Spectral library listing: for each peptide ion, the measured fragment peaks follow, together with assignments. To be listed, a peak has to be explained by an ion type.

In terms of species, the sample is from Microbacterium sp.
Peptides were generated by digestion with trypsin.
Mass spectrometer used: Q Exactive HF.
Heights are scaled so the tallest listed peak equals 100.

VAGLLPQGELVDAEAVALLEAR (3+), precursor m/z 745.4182
[175.120, 13] "y1"
[201.088, 14] "AE internal"
[226.119, 12] "PQ internal"
[246.157, 22] "y2"
[313.224, 12] "a4"
[341.220, 12] "b4"
[375.200, 20] "y3"
[454.303, 21] "b5"
[488.282, 39] "y4"
[601.369, 40] "y5"
[672.407, 100] "y6"
[771.473, 22] "y7"
[842.512, 40] "y8"
How sure: confident